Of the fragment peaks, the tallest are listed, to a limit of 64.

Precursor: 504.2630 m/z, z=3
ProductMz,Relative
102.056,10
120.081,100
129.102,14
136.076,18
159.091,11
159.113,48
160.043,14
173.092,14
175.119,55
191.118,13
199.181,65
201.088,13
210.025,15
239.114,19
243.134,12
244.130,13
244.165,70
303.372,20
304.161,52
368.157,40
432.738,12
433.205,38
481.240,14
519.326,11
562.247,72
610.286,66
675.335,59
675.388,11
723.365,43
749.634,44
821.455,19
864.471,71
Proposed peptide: THELEILLEEER
Reliability: 99%
Mods: none
Formula: C65H107N17O24
Theoretical neutral mass: 1509.7675 Da
Share of listed intensity explained: 45%
Backbone bonds with an ion: 10 of 11
Measured neutral mass: 1509.767 Da
Residues the ladder does not order: T1-H2
Peak identities:
102.056 imm E
175.119 y_1
239.114 b_2
243.134 int(EL)
304.161 y_2
368.157 b_3
433.205 y_3
481.240 b_4
562.247 y_4
610.286 b_5
675.335 y_5
723.365 b_6

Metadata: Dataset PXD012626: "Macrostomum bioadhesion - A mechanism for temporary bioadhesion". Sample from Macrostomum lignano. Recorded for this sample: strain: DV1; material: tail tissue; extract: deglycosylated. Cleavage enzyme: trypsin. Peptides were fragmented with HCD and the spectra were recorded on Q Exactive.